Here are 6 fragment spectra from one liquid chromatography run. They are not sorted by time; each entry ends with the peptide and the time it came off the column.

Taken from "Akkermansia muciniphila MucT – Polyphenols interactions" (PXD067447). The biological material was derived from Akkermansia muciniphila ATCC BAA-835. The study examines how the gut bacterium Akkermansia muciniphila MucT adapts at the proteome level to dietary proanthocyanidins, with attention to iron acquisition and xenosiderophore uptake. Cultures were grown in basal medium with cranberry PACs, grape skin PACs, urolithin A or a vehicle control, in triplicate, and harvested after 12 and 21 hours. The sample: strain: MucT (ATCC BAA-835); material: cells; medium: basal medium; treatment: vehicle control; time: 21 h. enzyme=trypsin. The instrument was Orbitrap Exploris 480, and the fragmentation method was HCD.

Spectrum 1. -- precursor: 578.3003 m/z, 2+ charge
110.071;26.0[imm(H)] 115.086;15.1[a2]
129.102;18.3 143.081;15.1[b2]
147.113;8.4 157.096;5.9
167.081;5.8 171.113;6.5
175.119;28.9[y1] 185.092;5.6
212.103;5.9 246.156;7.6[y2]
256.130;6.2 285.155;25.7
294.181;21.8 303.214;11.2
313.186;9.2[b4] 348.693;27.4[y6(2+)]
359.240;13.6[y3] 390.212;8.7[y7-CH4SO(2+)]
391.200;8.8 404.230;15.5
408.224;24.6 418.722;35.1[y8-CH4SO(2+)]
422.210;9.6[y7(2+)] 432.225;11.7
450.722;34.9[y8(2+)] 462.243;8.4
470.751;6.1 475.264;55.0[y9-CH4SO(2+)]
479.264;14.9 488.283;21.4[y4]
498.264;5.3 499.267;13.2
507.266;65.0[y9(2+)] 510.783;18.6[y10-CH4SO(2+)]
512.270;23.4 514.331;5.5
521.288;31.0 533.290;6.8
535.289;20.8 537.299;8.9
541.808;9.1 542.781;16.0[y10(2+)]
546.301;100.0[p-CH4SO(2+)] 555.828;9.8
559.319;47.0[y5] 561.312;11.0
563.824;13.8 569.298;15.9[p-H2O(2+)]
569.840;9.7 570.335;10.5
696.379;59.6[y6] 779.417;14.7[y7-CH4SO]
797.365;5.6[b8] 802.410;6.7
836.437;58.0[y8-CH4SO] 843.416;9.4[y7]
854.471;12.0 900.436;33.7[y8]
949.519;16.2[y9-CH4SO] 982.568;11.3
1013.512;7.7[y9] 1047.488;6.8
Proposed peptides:
1. AALGM[+15.9949]HAELAR (confidence 0.99)
Eluted at 11.1 min

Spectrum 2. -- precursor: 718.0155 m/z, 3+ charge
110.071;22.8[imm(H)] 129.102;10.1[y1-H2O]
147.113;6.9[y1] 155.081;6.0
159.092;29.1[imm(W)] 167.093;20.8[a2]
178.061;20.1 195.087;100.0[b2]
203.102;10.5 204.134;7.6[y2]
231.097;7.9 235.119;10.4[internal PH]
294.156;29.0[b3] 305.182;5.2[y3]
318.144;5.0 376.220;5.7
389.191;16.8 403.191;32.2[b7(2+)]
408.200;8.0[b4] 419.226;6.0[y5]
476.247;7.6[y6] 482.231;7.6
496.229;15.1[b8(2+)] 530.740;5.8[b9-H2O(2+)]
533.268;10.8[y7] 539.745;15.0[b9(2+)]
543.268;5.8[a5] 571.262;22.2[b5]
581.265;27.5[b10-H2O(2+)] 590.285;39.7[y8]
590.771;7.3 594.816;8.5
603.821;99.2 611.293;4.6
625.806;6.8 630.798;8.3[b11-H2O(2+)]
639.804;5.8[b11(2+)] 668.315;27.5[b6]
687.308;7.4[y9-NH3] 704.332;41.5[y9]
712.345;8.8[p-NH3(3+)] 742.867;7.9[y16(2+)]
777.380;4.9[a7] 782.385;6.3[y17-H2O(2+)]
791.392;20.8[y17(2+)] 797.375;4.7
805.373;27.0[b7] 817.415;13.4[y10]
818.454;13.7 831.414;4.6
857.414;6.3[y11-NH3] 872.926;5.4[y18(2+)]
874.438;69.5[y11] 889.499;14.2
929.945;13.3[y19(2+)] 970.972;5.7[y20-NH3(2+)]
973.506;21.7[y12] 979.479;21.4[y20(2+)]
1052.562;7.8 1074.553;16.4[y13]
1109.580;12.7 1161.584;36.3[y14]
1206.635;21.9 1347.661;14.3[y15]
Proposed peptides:
1. GHVNYPHWSTVGLNGGGGGTGK (confidence 0.99)
Likely co-fragmented peptide: TEPGYATELVTQK (2+), giving 231.097 b2 | 376.220 y3 | 889.499 y8 | 1052.562 y9 | 1109.580 y10 | 1206.635 y11
Eluted at 23.1 min

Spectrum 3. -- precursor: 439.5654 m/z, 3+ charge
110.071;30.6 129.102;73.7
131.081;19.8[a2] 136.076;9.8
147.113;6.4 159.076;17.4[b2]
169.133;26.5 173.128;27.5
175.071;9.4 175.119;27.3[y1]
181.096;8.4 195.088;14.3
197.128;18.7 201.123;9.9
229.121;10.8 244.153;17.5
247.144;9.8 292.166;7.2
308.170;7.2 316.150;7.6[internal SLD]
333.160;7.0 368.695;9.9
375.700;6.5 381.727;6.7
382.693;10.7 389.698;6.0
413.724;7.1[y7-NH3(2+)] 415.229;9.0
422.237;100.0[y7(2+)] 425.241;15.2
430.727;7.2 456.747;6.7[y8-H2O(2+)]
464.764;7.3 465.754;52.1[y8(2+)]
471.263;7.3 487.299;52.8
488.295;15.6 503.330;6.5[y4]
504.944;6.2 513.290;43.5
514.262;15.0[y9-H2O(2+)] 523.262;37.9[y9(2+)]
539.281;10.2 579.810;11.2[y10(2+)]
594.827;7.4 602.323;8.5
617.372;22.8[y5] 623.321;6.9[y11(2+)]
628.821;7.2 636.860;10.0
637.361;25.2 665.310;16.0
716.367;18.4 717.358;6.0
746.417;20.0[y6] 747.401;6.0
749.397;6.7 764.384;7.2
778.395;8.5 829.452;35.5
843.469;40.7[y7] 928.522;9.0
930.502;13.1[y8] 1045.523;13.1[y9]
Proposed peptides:
1. ASLDSPENSKLR (confidence 0.99)
Likely co-fragmented peptide: KYPVLNDPSKR (3+), giving 292.166 b2 | 487.299 y4 | 602.323 y5 | 716.367 y6 | 829.452 y7 | 928.522 y8
Eluted at 11.9 min

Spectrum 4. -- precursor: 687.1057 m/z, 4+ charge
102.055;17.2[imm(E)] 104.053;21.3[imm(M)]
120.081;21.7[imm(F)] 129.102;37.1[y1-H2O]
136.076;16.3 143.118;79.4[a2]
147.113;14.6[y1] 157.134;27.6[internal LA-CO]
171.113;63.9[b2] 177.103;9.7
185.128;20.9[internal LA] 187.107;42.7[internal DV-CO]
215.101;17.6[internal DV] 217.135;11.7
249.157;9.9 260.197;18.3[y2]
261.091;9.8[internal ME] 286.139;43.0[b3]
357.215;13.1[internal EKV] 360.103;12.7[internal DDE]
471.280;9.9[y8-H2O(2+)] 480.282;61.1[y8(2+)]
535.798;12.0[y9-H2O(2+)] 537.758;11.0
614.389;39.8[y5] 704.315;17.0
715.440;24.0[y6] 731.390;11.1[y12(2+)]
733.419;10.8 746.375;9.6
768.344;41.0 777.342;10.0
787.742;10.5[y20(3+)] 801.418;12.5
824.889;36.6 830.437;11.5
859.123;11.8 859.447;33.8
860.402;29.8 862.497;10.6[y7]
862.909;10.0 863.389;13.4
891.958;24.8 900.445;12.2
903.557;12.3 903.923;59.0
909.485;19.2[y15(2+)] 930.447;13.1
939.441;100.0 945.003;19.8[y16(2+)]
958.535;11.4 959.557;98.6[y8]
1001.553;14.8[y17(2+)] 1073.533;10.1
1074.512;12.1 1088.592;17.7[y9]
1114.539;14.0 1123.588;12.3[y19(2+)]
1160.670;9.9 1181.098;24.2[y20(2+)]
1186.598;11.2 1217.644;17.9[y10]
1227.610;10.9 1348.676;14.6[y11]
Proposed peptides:
1. VADVDDELAEKVLMEEPFTPKELK (confidence 0.99)
Eluted at 39.5 min

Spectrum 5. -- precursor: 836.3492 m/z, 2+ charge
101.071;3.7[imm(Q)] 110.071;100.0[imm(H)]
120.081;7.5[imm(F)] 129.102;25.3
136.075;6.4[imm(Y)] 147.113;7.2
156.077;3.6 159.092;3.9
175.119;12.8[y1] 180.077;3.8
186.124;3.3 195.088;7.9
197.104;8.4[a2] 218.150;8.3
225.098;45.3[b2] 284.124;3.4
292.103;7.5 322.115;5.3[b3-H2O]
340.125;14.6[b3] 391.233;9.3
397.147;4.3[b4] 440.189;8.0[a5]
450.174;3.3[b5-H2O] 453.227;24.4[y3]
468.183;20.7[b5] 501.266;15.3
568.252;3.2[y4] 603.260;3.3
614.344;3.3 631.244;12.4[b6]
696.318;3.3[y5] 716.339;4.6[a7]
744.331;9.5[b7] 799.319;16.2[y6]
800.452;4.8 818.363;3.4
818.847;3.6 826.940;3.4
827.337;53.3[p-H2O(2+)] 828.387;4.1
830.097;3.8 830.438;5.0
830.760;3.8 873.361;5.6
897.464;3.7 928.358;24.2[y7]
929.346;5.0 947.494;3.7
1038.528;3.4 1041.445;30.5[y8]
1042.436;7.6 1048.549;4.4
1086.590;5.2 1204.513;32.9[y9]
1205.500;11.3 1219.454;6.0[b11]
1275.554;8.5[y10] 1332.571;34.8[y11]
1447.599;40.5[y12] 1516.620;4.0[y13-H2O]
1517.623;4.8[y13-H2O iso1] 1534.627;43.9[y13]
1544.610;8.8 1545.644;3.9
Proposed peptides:
1. HSDGAYLECQDMFR (confidence 0.99)
Eluted at 29.9 min

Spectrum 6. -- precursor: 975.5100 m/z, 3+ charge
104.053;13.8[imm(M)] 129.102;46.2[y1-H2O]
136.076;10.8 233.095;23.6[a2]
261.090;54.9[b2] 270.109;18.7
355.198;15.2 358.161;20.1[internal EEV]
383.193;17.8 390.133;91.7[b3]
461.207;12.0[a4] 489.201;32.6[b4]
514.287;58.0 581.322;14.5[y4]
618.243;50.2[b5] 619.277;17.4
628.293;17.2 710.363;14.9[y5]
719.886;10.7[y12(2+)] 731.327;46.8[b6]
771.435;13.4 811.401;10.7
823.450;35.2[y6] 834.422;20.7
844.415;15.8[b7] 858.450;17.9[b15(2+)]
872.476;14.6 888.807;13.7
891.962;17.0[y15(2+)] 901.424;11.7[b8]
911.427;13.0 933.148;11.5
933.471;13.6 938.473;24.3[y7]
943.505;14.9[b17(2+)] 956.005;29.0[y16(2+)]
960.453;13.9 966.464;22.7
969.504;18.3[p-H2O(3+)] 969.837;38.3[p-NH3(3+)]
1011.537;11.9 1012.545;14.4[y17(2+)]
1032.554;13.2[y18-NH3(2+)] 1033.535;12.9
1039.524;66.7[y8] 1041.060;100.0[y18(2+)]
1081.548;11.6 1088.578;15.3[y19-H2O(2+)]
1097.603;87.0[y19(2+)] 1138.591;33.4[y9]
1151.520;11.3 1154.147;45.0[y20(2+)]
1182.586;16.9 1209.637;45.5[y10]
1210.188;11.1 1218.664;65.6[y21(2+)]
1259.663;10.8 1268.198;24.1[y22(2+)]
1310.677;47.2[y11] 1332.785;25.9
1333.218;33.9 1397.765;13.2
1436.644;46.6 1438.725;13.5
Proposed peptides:
1. MEEVEIIGIKDTQKTAVTDIEMFRK (confidence 0.99)
Eluted at 34.7 min